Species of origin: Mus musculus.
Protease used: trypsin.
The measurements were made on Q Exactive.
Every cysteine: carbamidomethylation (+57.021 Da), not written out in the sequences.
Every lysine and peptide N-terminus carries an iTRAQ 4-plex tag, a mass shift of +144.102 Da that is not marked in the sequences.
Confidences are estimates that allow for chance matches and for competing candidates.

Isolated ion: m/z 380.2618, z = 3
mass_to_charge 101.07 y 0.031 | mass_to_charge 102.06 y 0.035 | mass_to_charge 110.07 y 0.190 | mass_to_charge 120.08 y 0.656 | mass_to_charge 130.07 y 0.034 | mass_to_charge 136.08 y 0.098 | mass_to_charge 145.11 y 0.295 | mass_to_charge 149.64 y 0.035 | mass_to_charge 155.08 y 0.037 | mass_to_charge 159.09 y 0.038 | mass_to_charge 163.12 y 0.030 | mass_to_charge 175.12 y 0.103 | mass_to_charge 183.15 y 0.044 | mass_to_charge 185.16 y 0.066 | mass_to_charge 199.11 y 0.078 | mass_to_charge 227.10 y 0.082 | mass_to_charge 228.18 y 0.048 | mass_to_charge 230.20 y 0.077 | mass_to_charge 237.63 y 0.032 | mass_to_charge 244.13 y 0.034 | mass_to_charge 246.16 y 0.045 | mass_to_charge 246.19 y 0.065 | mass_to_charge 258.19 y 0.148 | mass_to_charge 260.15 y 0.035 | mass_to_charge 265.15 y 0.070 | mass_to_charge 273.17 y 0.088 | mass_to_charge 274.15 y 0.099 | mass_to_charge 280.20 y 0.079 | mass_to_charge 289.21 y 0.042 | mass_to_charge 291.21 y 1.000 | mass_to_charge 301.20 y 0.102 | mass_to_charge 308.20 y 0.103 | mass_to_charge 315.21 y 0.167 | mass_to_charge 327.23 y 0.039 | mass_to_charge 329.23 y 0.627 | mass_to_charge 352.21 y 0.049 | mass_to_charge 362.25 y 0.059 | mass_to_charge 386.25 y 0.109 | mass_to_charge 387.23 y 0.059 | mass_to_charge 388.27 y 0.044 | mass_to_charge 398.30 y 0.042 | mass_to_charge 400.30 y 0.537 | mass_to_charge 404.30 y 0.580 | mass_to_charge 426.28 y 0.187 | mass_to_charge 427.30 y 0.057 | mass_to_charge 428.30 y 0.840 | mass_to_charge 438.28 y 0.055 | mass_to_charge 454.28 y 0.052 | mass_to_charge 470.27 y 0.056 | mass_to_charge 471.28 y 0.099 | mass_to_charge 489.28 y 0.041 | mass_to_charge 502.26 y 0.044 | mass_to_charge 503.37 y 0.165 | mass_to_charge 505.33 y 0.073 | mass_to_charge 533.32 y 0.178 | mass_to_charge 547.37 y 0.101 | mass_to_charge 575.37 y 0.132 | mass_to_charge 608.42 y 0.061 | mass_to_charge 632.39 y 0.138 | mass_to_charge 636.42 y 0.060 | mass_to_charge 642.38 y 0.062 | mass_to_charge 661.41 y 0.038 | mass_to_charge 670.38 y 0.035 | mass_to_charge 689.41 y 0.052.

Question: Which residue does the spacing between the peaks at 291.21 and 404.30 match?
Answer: The residue mass of leucine or isoleucine (L/I) is 113.08, which matches the gap of 113.09.

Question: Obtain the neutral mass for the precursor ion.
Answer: 1137.764 Da = 3 × (m/z − 1.00728).

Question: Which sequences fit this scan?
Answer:
1. LAPPLVIK (confidence 90%)

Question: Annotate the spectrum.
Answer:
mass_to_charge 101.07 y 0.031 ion n/a | mass_to_charge 102.06 y 0.035 ion n/a | mass_to_charge 110.07 y 0.190 ion n/a | mass_to_charge 120.08 y 0.656 ion n/a | mass_to_charge 130.07 y 0.034 ion n/a | mass_to_charge 136.08 y 0.098 ion n/a | mass_to_charge 145.11 y 0.295 ion whole tag | mass_to_charge 149.64 y 0.035 ion n/a | mass_to_charge 155.08 y 0.037 ion n/a | mass_to_charge 159.09 y 0.038 ion n/a | mass_to_charge 163.12 y 0.030 ion n/a | mass_to_charge 175.12 y 0.103 ion n/a | mass_to_charge 183.15 y 0.044 ion n/a | mass_to_charge 185.16 y 0.066 ion n/a | mass_to_charge 199.11 y 0.078 ion n/a | mass_to_charge 227.10 y 0.082 ion n/a | mass_to_charge 228.18 y 0.048 ion n/a | mass_to_charge 230.20 y 0.077 ion a1 | mass_to_charge 237.63 y 0.032 ion n/a | mass_to_charge 244.13 y 0.034 ion n/a | mass_to_charge 246.16 y 0.045 ion n/a | mass_to_charge 246.19 y 0.065 ion n/a | mass_to_charge 258.19 y 0.148 ion b1 | mass_to_charge 260.15 y 0.035 ion n/a | mass_to_charge 265.15 y 0.070 ion n/a | mass_to_charge 273.17 y 0.088 ion n/a | mass_to_charge 274.15 y 0.099 ion n/a | mass_to_charge 280.20 y 0.079 ion n/a | mass_to_charge 289.21 y 0.042 ion n/a | mass_to_charge 291.21 y 1.000 ion y1 | mass_to_charge 301.20 y 0.102 ion n/a | mass_to_charge 308.20 y 0.103 ion PPL internal | mass_to_charge 315.21 y 0.167 ion n/a | mass_to_charge 327.23 y 0.039 ion n/a | mass_to_charge 329.23 y 0.627 ion b2 | mass_to_charge 352.21 y 0.049 ion n/a | mass_to_charge 362.25 y 0.059 ion n/a | mass_to_charge 386.25 y 0.109 ion n/a | mass_to_charge 387.23 y 0.059 ion n/a | mass_to_charge 388.27 y 0.044 ion n/a | mass_to_charge 398.30 y 0.042 ion n/a | mass_to_charge 400.30 y 0.537 ion n/a | mass_to_charge 404.30 y 0.580 ion y2 | mass_to_charge 426.28 y 0.187 ion b3 | mass_to_charge 427.30 y 0.057 ion n/a | mass_to_charge 428.30 y 0.840 ion n/a | mass_to_charge 438.28 y 0.055 ion n/a | mass_to_charge 454.28 y 0.052 ion n/a | mass_to_charge 470.27 y 0.056 ion n/a | mass_to_charge 471.28 y 0.099 ion n/a | mass_to_charge 489.28 y 0.041 ion n/a | mass_to_charge 502.26 y 0.044 ion n/a | mass_to_charge 503.37 y 0.165 ion y3 | mass_to_charge 505.33 y 0.073 ion b4-H2O | mass_to_charge 533.32 y 0.178 ion n/a | mass_to_charge 547.37 y 0.101 ion n/a | mass_to_charge 575.37 y 0.132 ion n/a | mass_to_charge 608.42 y 0.061 ion a5 | mass_to_charge 632.39 y 0.138 ion n/a | mass_to_charge 636.42 y 0.060 ion b5 | mass_to_charge 642.38 y 0.062 ion n/a | mass_to_charge 661.41 y 0.038 ion n/a | mass_to_charge 670.38 y 0.035 ion n/a | mass_to_charge 689.41 y 0.052 ion n/a.

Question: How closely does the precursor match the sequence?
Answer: The mass error is -8.2 ppm, as the calculated m/z is 380.2649.